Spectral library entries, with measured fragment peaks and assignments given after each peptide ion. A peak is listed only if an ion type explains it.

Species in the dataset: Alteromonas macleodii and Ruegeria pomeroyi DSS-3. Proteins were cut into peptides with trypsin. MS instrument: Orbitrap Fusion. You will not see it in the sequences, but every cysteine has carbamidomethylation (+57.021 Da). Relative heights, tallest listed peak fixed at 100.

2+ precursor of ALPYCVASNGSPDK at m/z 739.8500
(157.13 34) = a(2)|(185.13 10) = b(2)|(213.09 6) = internal-PD|(232.11 8) = internal-CV-CO|(233.13 100) = internal-PY-CO|(260.11 7) = internal-CV|(261.12 51) = internal-PY|(324.10 7) = internal-YC|(341.18 7) = y(3)-H2O|(359.19 56) = y(3)
(421.15 54) = internal-PYC|(446.22 10) = y(4)|(503.25 11) = y(5)|(520.22 12) = internal-PYCV|(591.26 9) = internal-PYCVA|(617.29 14) = y(6)|(647.79 63) = y(12)²⁺|(704.32 38) = y(7)|(775.36 65) = y(8)|(874.43 47) = y(9)
(1017.43 8) = y(10)-NH3|(1034.46 83) = y(10)|(1197.52 39) = y(11)|(1294.57 31) = y(12)
Confidence: very strong, 99%

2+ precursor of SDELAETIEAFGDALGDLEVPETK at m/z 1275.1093
(199.11 3) = internal-PE-CO|(203.06 3) = b(2)|(227.10 4) = internal-PE|(243.13 3) = internal-EL|(248.16 24) = y(2)|(314.17 3) = internal-ELA|(328.15 3) = internal-PET|(332.11 12) = b(3)|(358.16 4) = internal-DEL|(445.19 3) = b(4)
(456.24 9) = y(4)-H2O|(474.25 100) = y(4)|(516.23 7) = b(5)|(573.32 12) = y(5)|(645.27 3) = b(6)|(702.36 3) = y(6)|(728.30 4) = b(7)-H2O|(746.32 4) = b(7)|(815.44 9) = y(7)|(841.39 8) = b(8)-H2O
(987.50 11) = y(9)|(1059.48 3) = b(10)|(1100.57 3) = y(10)|(1343.67 11) = y(13)|(1490.73 9) = y(14)|(1561.76 4) = y(15)|(1562.74 7) = b(15)|(1690.83 9) = y(16)
Confidence: very strong, 99%

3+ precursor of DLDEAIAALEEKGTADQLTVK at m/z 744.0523
(185.13 9) = internal-AI|(201.12 100) = a(2)|(229.12 32) = b(2)|(245.08 23) = internal-DE|(256.17 10) = internal-AIA|(316.11 27) = internal-DEA|(344.14 22) = b(3)|(347.23 7) = y(3)|(429.20 7) = internal-LDEA|(544.22 9) = b(5)
(588.37 7) = y(5)|(751.91 7) = y(14)²⁺|(752.41 8) = y(14)²⁺+i|(787.42 15) = y(15)²⁺|(787.92 18) = y(15)²⁺+i|(843.97 10) = y(16)²⁺|(844.47 12) = y(16)²⁺+i|(879.48 11) = y(17)²⁺|(932.50 17) = y(9)|(1001.52 11) = y(19)²⁺
(1060.60 7) = y(10)|(1189.64 9) = y(11)|(1318.68 7) = y(12)
Confidence: very strong, 99%

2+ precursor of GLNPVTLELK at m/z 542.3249
(169.13 24) = internal-PV-CO|(171.11 49) = b(2)|(187.14 8) = internal-TL-CO|(197.13 27) = internal-PV|(212.10 7) = internal-NP|(215.14 39) = internal-TL|(260.20 35) = y(2)|(280.17 11) = internal-PVT-H2O|(285.16 14) = b(3)|(298.18 22) = internal-PVT
(311.17 8) = internal-NPV|(344.18 17) = internal-TLE|(371.23 18) = y(3)-H2O|(389.24 20) = y(3)|(400.25 36) = y(7)²⁺|(411.26 11) = internal-PVTL|(457.27 8) = y(8)²⁺|(502.32 19) = y(4)|(540.30 30) = internal-PVTLE|(603.37 53) = y(5)
(653.39 11) = internal-PVTLEL|(702.44 25) = y(6)|(799.49 100) = y(7)|(913.53 21) = y(8)
Confidence: very strong, 99%